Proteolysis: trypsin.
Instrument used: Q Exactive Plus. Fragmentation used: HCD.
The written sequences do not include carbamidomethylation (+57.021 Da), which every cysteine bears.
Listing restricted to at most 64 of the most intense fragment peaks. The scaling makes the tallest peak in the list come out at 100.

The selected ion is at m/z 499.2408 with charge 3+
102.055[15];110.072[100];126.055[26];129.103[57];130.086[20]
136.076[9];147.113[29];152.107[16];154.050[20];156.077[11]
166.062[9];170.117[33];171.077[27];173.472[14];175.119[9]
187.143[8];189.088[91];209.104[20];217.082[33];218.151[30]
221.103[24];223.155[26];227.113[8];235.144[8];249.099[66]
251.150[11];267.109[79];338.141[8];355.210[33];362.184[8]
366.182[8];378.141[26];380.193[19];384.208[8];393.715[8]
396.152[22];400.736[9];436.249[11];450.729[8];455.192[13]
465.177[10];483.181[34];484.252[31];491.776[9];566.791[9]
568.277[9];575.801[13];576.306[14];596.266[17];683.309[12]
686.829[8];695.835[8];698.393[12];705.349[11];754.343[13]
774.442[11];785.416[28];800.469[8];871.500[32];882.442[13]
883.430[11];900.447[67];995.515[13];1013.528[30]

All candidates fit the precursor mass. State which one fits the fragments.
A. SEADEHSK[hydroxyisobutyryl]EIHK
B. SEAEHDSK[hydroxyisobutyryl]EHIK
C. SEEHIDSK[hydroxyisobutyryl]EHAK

Candidate C. The number of matched b and y ions is 2 for A, 2 for B and 13 for C.

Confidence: good
Peak labels: y1 (147.11), y2 (218.15), y3 (355.21), y4 (484.25), y5 (698.39), y6 (785.42), y7 (900.45), y7++ (450.73), y8 (1013.53), y9++ (575.80), b2 (217.08), b4 (483.18), b5 (596.27), y1-H2O (129.10), y1-NH3 (130.09), y6-H2O++ (384.21), y7-H2O (882.44), y7-NH3 (883.43), y8-H2O (995.52), y9-H2O++ (566.79), y11-H2O++ (695.84), b4-H2O (465.18), a2 (189.09), a4 (455.19), a5 (568.28), internal HA (209.10), internal HI-CO (223.16), internal EH-H2O (249.10), internal HI (251.15), internal EH (267.11), internal EHI-H2O (362.18), internal EEH-H2O (378.14), internal EHI (380.19), internal EEH (396.15), Imm-E (102.06), Imm-H (110.07), y9++ isotope (576.31)